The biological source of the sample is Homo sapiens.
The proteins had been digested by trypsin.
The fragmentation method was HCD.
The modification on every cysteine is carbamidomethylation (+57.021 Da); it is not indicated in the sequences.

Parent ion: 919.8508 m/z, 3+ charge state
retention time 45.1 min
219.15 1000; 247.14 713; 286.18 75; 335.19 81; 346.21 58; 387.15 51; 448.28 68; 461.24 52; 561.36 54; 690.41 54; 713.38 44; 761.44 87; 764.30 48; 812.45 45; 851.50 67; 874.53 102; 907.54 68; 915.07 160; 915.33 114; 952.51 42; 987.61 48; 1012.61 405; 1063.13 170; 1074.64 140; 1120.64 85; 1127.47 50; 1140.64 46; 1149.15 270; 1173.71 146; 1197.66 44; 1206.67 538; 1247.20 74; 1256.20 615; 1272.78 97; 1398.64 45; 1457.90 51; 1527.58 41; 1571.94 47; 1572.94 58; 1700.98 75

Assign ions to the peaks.
a(2) at 219.15, b(2) at 247.14, VVS internal at 286.18, y(3) at 335.19, b(3) at 346.21, VDGD internal at 387.15, y(4) at 448.28, b(4) at 461.24, y(5) at 561.36, y(6) at 690.41, y(7) at 761.44, y(8) at 874.53, y(17)²⁺ at 907.54, y(9) at 987.61, y(19)²⁺ at 1012.61, y(20)²⁺ at 1063.13, y(10) at 1074.64, y(21)²⁺ at 1120.64, y(22)-NH3²⁺ at 1140.64, y(22)²⁺ at 1149.15, y(11) at 1173.71, y(23)-H2O²⁺ at 1197.66, y(23)²⁺ at 1206.67, y(24)²⁺ at 1256.20, y(12) at 1272.78, y(14) at 1457.90, y(15) at 1571.94, y(15) iso1 at 1572.94, y(16) at 1700.98

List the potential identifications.
FVVDGDTPLIENGKVVSIIAELLSTK - very strong, 99%

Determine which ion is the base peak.
m/z 219.15: a(2), the first 2 residues (FV), charge 1+, minus CO.

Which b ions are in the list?
b2, b3 and b4.